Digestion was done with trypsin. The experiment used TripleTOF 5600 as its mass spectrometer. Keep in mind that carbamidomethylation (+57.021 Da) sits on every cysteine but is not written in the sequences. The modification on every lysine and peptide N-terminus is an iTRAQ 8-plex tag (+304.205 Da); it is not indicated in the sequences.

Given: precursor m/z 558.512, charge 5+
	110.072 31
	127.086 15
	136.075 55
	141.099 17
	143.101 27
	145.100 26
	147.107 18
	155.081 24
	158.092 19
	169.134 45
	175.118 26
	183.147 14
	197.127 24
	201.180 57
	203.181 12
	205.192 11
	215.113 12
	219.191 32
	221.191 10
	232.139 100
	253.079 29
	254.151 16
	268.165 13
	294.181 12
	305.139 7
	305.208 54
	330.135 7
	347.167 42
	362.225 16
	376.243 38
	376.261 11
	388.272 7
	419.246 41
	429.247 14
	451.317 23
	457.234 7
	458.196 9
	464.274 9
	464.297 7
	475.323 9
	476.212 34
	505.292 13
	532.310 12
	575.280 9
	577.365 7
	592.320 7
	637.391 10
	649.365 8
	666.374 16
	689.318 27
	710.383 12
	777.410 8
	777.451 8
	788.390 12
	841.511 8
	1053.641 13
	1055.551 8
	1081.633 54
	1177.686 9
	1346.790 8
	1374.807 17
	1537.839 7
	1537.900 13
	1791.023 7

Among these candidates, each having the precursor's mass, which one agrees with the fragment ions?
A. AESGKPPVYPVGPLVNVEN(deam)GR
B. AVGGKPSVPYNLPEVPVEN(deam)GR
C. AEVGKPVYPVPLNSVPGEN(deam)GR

Option A.

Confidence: high, 99%
Annotation:
m/z 127.086: internal GP-CO
m/z 136.075: imm. Y
m/z 155.081: internal GP
m/z 158.092: y1-NH3+
m/z 169.134: internal PV-CO
m/z 175.118: y1+
m/z 197.127: internal PV
m/z 215.113: y2-NH3+
m/z 232.139: y2+
m/z 254.151: internal PVG
m/z 268.165: internal GPL
m/z 294.181: internal PPV
m/z 330.135: y3-NH3+
m/z 347.167: y3+
m/z 376.243: b1+
m/z 458.196: y4-H2O+
m/z 476.212: y4+
m/z 505.292: b2+
m/z 575.280: y5+
m/z 592.320: b3+
m/z 689.318: y6+
m/z 788.390: y7+
m/z 1055.551: y10+
m/z 1081.633: b5+
m/z 1374.807: b8+
m/z 1537.900: b9+
m/z 1791.023: b12+